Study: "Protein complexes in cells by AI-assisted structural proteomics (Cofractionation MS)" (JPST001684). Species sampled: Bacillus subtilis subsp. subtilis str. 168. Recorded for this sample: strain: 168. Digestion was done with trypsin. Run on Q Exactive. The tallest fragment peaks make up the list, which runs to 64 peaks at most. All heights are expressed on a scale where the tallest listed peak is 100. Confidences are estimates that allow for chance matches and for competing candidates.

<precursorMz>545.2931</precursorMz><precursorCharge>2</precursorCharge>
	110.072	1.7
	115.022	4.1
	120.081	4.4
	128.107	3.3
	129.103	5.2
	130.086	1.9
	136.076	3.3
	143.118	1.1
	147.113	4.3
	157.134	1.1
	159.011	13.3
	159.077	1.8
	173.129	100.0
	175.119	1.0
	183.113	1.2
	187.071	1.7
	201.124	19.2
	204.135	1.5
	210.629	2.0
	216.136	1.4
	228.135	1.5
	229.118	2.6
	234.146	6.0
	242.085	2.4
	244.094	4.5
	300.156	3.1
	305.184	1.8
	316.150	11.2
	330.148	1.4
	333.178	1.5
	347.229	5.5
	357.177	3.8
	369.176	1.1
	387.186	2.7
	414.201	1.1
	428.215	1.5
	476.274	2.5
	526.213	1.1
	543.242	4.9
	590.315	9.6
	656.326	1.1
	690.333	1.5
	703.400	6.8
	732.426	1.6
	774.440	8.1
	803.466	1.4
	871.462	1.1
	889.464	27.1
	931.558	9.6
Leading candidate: SLDAINELSK, 0.99
Mods: none | Matched intensity: 78%
Labelled peaks:
147.113	y1
234.146	y2
347.229	y3
476.274	y4
590.315	y5
703.400	y6
774.440	y7
889.464	y8
201.124	b2
316.150	b3
387.186	b4
129.103	y1-H2O
130.086	y1-NH3
216.136	y2-H2O
871.462	y8-H2O
183.113	b2-H2O
369.176	b4-H2O
173.129	a2
159.077	int DA-CO
187.071	int DA
228.135	int IN
229.118	int LD
244.094	int NE
300.156	int LDA
357.177	int INE
414.201	int DAIN
428.215	int AINE